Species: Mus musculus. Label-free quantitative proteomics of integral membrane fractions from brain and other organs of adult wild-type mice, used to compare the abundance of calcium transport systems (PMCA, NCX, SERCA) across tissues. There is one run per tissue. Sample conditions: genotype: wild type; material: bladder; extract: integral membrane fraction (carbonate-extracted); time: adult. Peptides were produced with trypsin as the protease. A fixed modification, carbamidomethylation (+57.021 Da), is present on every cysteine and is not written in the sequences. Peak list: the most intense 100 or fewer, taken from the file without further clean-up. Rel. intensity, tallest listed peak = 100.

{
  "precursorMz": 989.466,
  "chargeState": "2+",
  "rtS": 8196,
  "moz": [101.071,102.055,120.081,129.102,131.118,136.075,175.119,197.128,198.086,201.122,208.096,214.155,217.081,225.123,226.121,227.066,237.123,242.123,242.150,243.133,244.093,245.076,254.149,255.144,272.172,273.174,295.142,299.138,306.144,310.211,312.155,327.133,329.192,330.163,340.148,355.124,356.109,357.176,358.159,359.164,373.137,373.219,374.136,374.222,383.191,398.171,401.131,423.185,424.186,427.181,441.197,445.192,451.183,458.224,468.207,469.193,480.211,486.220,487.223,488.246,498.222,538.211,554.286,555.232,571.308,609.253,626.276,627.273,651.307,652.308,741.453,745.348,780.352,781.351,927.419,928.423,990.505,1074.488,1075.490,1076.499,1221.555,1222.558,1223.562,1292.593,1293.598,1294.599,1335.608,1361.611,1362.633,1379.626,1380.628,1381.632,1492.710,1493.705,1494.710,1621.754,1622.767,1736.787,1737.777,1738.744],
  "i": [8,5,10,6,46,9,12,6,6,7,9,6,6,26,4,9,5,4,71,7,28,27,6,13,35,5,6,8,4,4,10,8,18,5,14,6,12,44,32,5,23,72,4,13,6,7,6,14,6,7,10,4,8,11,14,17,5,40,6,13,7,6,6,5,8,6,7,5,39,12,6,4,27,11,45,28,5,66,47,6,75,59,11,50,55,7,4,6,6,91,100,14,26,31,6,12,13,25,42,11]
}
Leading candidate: LQDELSAFFFEYDTPR 0.99
Elemental formula: C92H128N20O29; Theoretical neutral mass: 1976.9156 Da; Explained intensity: 84%; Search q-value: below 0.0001; Protein match: P2X purinoceptor 1 (P2rx1, P51576); Taxon: Mus musculus; Residues the ladder does not order: L1-Q2
Fragment assignments: 1380.628 (y11+ isotope), 1379.626 (y11+), 1221.555 (y9+), 373.219 (y3+), 242.150 (b2+), 1074.488 (y8+), 1222.558 (y9+ isotope), 1293.598 (y10+ isotope), 1292.593 (y10+), 1075.490 (y8+ isotope), 927.419 (y7+), 357.176 (b3+), 1737.777 (y14+ isotope), 486.220 (b4+), 651.307 (y5+), 272.172 (y2+), 358.159 (internal DEL), 1493.705 (y12+ isotope), 244.093 (internal QD), 928.423 (y7+ isotope), 245.076 (internal DE), 780.352 (y6+), 225.123 (b2-NH3+), 1492.710 (y12+), 1736.787 (y14+), 373.137 (internal QDE), 469.193 (b4-NH3+), 468.207 (b4-H2O+), 1381.632 (y11+ 2nd isotope), 340.148 (b3-NH3+), 488.246 (y4+), 255.144 (y2-NH3+), 1622.767 (y13+ isotope), 374.222 (y3+ isotope), 175.119 (y1+), 1621.754 (y13+), 652.308 (y5+ isotope), 458.224 (a4+), 1223.562 (y9+ 2nd isotope), 781.351 (y6+ isotope), 120.081 (Imm-F), 312.155 (internal ELS-H2O), 136.075 (Imm-Y), 227.066 (internal DE-H2O), 101.071 (Imm-Q), 1294.599 (y10+ 2nd isotope), 243.133 (internal EL), 201.122 (internal LS), 355.124 (internal QDE-H2O), 295.142 (internal FF), 217.081 (internal DT), 1494.710 (y12+ 2nd isotope), 487.223 (b4+ isotope), 214.155 (a2+), 424.186 (internal FFE), 1361.611 (y11-H2O+), 1076.499 (y8+ 2nd isotope), 273.174 (y2+ isotope), 330.163 (internal ELS), 359.164 (internal DEL isotope), 102.055 (Imm-E), 306.144 (internal SAF), 374.136 (internal QDE isotope), 445.192 (internal DELS)